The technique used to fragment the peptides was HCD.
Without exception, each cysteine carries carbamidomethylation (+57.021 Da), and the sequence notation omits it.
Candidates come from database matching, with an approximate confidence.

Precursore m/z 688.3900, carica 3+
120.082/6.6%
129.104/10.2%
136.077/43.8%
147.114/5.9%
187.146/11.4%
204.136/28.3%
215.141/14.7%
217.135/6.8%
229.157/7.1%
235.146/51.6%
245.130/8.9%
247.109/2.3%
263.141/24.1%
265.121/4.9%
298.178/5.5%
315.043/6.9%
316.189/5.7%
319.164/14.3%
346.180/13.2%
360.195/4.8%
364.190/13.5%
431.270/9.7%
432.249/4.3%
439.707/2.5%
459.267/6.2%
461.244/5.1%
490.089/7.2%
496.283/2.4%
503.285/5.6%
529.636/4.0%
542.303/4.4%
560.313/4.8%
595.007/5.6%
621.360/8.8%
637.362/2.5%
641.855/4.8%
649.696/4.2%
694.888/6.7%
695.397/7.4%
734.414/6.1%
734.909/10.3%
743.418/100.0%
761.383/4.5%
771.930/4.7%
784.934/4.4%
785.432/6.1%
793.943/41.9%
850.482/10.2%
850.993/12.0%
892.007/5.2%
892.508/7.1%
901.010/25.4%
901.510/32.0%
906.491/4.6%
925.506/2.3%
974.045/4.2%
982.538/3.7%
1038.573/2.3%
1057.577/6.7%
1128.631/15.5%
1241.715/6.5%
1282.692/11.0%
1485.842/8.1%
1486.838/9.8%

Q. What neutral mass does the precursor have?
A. First m/z − 1.00728, then × 3: 2062.148 Da.

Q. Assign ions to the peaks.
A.
| m/z | ion |
|---|---|
| 1057.58 | y9+ |
| 1128.63 | y10+ +A |
| 1241.72 | y11+ +L |
| 621.36 | y11++ |
| 694.89 | y12++ +F |
| 1485.84 | y13+ +P |
| 743.42 | y13++ |
| 793.94 | y14++ +T |
| 850.48 | y15++ +L |
| 901.01 | y16++ +T |
| 982.54 | y17++ +Y |
| 263.14 | b2+ +VY |
| 364.19 | b3+ +T |
| 734.41 | y13-H2O++ |
| 734.91 | y13-NH3++ |
| 784.93 | y14-H2O++ |
| 785.43 | y14-NH3++ |
| 892.01 | y16-H2O++ |
| 892.51 | y16-NH3++ |
| 974.05 | y17-NH3++ |
| 245.13 | b2-H2O+ |
| 346.18 | b3-H2O+ |
| 459.27 | b4-H2O+ |
| 560.31 | b5-H2O+ |
| 235.15 | a2+ |
| 187.15 | int TL-CO |
| 215.14 | int TL |
| 247.11 | int YT-H2O |
| 265.12 | int YT |
| 298.18 | int TLT-H2O |
| 316.19 | int TLT |
| 120.08 | imm. F |
| 136.08 | imm. Y |
| 901.51 | y16++ iso1 |
| 1486.84 | y13+ iso1 |

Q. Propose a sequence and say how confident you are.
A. VYTLTPFLANNREKRGLA, probability 0.99

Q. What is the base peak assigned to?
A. That's y13++ at m/z 743.418, in other words the last 13 residues (PFLANNREKRGLA), charge 2+.

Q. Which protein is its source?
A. Beta-arrestin-1 (ARRB1, P49407), residues 271 to 288.